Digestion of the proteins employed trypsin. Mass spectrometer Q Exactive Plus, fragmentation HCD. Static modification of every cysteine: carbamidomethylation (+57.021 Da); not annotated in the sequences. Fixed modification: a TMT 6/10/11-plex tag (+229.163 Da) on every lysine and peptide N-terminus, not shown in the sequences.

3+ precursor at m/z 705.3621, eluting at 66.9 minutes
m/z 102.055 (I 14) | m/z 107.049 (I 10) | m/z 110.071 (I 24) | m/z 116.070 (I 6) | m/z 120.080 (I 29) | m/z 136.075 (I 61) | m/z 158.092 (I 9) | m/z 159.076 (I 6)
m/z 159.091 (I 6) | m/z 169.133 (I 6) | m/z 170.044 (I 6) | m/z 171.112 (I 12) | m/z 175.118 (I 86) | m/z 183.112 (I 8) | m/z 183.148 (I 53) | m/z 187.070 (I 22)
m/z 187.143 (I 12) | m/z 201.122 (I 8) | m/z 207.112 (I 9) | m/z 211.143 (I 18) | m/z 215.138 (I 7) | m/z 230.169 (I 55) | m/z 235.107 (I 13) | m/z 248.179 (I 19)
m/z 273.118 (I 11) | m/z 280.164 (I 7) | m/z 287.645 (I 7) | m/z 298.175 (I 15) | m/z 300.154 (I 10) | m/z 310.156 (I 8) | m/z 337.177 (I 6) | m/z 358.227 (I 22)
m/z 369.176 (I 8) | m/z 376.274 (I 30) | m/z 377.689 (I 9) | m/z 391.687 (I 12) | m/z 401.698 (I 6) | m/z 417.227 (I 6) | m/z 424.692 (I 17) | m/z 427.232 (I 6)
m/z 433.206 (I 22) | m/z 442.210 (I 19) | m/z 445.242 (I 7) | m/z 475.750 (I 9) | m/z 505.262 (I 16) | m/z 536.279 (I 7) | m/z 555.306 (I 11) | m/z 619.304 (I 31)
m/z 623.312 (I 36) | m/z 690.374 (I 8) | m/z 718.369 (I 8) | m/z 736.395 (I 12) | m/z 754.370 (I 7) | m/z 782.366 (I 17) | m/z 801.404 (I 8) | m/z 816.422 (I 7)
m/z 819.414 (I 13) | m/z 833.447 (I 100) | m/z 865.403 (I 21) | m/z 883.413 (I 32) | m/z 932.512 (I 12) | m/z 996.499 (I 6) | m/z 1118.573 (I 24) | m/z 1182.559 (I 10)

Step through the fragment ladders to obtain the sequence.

For the precursor at m/z 705.3621 in charge state 3+, the neutral mass is 2113.064 Da.

Beginning at water plus a proton (19.018), read the y ions from the C-terminus:
y1 175.118: +156.100 = R
y? 536.279: +361.161 = a stretch that the mass alone does not identify
y? 623.312: +87.033 = S
y? 736.395: +113.083 = L/I
y? 833.447: +97.052 = P
y? 932.512: +99.065 = V
y? 1118.573: +186.061 = perhaps W, or A + D, or E + G (order unknown)
Whole peptide (MH+) minus the last y ion: 995.50 = a stretch that the mass alone does not identify

b series | from N-terminus | start H+ (1.007):
b1 358.227: +357.220 = Q with the terminal +229.16
b2 505.262: +147.035 = M(+15.99)
b3 619.304: +114.042 = N
b4 782.366: +163.062 = Y
b5 883.413: +101.047 = T
b6 996.499: +113.086 = L/I
b? 1182.559: +186.060 = perhaps W, or A + D, or E + G (order unknown)

These singly charged ions give only part of the sequence: QM(ox)NYTL{186.060}VPLS{361.161}R. L stands for leucine or isoleucine, which have the same mass.

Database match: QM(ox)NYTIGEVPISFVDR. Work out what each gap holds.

Gap 186.060 -> GE (186.064)
Gap 361.161 -> FVD (361.164)
Total: 2113.072 Da calculated, 2113.064 Da from the precursor.

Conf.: 0.99
Identified fragments: 175.12 = y(1), 536.28 = y(4), 623.31 = y(5), 736.40 = y(6), 833.45 = y(7), 417.23 = y(7)(2+), 932.51 = y(8), 1118.57 = y(10), 358.23 = b(1), 505.26 = b(2), 619.30 = b(3), 782.37 = b(4), 883.41 = b(5), 996.50 = b(6), 1182.56 = b(8), 158.09 = y(1)-NH3, 273.12 = y(2)-NH3, 816.42 = y(7)-NH3, 555.31 = b(3)-CH4SO, 718.37 = b(4)-CH4SO, 819.41 = b(5)-CH4SO, 865.40 = b(5)-H2O, 754.37 = a(4), 159.08 = internal-GE-CO, 171.11 = internal-IG, 183.11 = internal-IS-H2O, 183.15 = internal-PI-CO, 187.07 = internal-GE, 187.14 = internal-TI-CO, 201.12 = internal-IS, 207.11 = internal-SF-CO, 211.14 = internal-PI, 215.14 = internal-TI, 235.11 = internal-SF, 280.16 = internal-PIS-H2O, 298.18 = internal-PIS, 300.15 = internal-IGE, 445.24 = internal-PISF, 102.06 = imm. E, 120.08 = imm. F, 136.08 = imm. Y, 230.17 = whole tag